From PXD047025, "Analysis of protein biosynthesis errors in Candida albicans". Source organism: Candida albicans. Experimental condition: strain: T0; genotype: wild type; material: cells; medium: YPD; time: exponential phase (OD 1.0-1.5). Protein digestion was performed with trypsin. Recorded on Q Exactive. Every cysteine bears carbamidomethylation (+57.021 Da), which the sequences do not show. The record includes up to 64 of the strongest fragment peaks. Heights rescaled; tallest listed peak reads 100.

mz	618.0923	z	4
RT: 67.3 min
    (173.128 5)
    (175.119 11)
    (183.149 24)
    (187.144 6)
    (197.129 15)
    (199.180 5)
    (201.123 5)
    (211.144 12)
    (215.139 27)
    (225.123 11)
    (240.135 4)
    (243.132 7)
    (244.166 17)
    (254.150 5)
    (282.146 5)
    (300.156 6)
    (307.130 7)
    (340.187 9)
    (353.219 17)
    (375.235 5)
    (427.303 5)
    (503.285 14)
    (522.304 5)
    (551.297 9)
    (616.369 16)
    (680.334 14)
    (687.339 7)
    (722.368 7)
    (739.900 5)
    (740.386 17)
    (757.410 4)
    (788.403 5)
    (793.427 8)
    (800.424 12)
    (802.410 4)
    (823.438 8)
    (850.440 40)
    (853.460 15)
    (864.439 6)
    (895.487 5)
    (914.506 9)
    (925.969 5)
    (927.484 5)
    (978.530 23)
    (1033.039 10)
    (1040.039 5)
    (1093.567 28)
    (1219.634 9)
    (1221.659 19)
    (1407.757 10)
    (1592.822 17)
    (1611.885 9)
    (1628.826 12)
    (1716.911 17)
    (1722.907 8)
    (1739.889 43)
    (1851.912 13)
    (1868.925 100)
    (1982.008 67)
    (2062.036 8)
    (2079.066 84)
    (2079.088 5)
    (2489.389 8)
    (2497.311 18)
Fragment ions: y2+ +PK 244.166 | y5+ +TGT 503.285 | y6+ +L 616.369 | b7+ 740.386 | b8+ +I 853.460 | b17++ 927.484 | b7-H2O+ 722.368 | b16-H2O+ 1722.907 | a2+ 199.180
Interpretation: ILSHMSAIMTLEKGDLILTGTPK (60%)